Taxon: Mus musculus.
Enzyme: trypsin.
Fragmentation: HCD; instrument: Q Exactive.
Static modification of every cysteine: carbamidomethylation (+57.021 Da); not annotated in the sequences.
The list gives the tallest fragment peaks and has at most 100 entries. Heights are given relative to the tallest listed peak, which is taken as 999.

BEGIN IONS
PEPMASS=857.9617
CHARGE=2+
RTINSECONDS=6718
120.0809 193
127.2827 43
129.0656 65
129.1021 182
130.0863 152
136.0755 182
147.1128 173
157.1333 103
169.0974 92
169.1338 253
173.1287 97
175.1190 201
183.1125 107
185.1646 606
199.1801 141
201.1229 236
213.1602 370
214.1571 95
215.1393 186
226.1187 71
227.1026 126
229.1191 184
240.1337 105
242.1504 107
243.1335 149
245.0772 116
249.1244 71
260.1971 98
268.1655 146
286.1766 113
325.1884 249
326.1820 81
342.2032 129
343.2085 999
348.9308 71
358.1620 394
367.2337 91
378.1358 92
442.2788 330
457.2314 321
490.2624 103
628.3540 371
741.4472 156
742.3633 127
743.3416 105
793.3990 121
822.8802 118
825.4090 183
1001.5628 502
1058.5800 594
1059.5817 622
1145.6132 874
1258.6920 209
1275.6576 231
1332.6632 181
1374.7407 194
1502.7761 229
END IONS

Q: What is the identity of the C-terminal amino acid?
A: That is arginine (R).

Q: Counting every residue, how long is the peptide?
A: The peptide is 15 residues long.

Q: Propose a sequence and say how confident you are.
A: VIEDLSGPYIWVPAR
ID confidence: 99%

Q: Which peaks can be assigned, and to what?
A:
136.0755 → imm Y
169.0974 → PA internal
173.1287 → LS-CO internal
175.1190 → y1
183.1125 → LS-H2O internal
185.1646 → a2
201.1229 → LS internal
213.1602 → b2
215.1393 → IE-CO internal
229.1191 → DL internal
243.1335 → IE internal
245.0772 → ED internal
268.1655 → VPA internal
326.1820 → y3-NH3
342.2032 → b3
343.2085 → y3
358.1620 → IED internal
442.2788 → y4
457.2314 → b4
628.3540 → y5
741.4472 → y6
793.3990 → b8-H2O
1001.5628 → y8
1058.5800 → y9
1059.5817 → y9 isotope
1145.6132 → y10
1258.6920 → y11
1502.7761 → y13